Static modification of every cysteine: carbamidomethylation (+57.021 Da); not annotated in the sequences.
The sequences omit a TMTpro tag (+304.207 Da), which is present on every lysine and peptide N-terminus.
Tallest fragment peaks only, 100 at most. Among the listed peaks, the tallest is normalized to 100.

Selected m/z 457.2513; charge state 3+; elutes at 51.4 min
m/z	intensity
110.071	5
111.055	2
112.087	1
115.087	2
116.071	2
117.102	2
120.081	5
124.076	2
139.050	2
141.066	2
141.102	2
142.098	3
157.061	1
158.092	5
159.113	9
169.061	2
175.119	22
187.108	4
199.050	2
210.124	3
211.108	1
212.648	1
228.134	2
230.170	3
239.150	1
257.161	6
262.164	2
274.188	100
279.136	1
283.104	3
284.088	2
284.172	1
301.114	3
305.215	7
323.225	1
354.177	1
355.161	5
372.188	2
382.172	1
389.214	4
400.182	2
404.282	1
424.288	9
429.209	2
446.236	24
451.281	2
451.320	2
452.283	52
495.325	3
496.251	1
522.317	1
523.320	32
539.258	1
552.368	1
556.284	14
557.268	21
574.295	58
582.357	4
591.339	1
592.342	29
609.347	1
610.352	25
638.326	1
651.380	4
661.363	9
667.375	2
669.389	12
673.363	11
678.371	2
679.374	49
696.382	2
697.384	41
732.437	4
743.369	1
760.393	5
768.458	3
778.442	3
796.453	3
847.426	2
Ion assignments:
175.119	y1
274.188	y2
389.214	y3
446.236	y4
574.295	y5
673.363	y6
760.393	y7
847.426	y8
452.283	b1
523.320	b2
610.352	b3
697.384	b4
796.453	b5
158.092	y1-NH3
257.161	y2-NH3
372.188	y3-NH3
429.209	y4-NH3
556.284	y5-H2O
557.268	y5-NH3
279.136	y5-NH3++
743.369	y7-NH3
592.342	b3-H2O
679.374	b4-H2O
778.442	b5-H2O
424.288	a1
495.325	a2
582.357	a3
669.389	a4
768.458	a5
159.113	SV-CO internal
187.108	SV internal
228.134	VQ internal
301.114	QGD internal
400.182	VQGD internal
112.087	R-NH3 immonium
120.081	F immonium
305.215	intact tag
Putative peptide: FASSVQGDVR
Certainty: very high, 99%
Could also be: none
Elemental formula: C53[13C]7H97N15[15N]2O19
Mass error: -0.1 ppm
Protein match: Ketimine reductase mu-crystallin (Crym, Q9QYU4)
Location: 176-185
Organism: Rattus norvegicus
Observed mass: 1368.732 Da
Residues the ladder does not order: none

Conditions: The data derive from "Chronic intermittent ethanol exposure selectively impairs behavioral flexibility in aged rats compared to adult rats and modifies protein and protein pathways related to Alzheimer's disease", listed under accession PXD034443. The sample is from Rattus norvegicus. Sample details: material: hippocampus; time: young adult (8 weeks old at start); tmt mix: ethanol gavage and water gavage rats; fraction: 2. Enzymatic digestion was performed using trypsin. Mass spectrometer: Q Exactive HF.